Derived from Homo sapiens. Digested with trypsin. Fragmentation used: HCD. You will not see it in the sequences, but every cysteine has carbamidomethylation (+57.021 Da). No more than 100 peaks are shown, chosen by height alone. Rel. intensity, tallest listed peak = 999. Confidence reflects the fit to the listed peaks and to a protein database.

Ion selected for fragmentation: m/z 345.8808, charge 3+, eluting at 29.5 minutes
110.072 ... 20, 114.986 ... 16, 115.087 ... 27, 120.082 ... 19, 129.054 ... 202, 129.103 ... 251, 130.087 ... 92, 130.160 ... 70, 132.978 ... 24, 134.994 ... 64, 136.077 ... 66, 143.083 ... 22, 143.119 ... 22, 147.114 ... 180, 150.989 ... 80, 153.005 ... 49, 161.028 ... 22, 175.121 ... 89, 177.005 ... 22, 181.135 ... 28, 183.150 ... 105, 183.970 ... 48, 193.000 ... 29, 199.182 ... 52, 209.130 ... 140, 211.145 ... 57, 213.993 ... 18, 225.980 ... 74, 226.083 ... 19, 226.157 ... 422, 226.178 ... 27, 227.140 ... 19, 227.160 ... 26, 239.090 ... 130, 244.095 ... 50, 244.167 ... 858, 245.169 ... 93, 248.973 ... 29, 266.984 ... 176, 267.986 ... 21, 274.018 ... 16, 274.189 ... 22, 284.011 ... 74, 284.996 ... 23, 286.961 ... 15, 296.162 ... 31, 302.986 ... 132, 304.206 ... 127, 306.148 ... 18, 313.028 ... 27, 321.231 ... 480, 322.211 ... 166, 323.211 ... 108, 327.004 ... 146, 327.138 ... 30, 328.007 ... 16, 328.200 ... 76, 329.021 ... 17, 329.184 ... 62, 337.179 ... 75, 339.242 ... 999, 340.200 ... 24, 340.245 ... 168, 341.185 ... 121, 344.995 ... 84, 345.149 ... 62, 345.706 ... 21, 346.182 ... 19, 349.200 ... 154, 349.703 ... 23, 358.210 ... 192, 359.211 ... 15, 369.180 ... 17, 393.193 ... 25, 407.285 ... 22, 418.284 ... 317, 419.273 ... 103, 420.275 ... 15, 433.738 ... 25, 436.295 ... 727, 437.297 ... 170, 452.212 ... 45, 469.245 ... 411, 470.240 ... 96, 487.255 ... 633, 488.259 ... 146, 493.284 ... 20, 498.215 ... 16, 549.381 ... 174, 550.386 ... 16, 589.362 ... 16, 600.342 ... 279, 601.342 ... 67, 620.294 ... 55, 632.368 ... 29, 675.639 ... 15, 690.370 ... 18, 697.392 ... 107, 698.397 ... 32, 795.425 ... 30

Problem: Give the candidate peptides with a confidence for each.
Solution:
1. KPIPLENPK: very high, 99%

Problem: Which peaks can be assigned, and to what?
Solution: 339.242 [b3], 244.167 [y2], 436.295 [b4], 487.255 [y4], 321.231 [b3-H2O], 226.157 [b2], 469.245 [y4-H2O], 418.284 [b4-H2O], 600.342 [y5], 129.103 [y1-H2O], 358.210 [y3], 147.114 [y1], 549.381 [b5], 437.297 [b4 isotope], 340.245 [b3 isotope], 349.200 [y6++], 488.259 [y4 isotope], 209.130 [b2-NH3], 341.185 [y3-NH3], 697.392 [y6], 183.150 [internal PI-CO], 419.273 [b4-NH3], 245.169 [y2 isotope], 130.087 [y1-NH3], 601.342 [y5 isotope], 211.145 [internal PI], 244.095 [internal EN], 698.397 [y6 isotope], 227.160 [b2 isotope], 340.200 [y3-H2O], 349.703 [y6++ isotope], 227.140 [y2-NH3], 226.083 [internal EN-H2O], 550.386 [b5 isotope], 359.211 [y3 isotope], 420.275 [b4-NH3 isotope]

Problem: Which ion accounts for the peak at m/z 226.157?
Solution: Peak m/z 226.157 -> b2: the first 2 residues (KP), charge 1+.

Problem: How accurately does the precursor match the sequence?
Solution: Using the theoretical m/z of 345.8781, one obtains an error of +7.8 ppm.

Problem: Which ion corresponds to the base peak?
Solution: Identity of m/z 339.242: b3 - the first 3 residues (KPI), charge 1+.

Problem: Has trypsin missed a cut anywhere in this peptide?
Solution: The peptide contains none.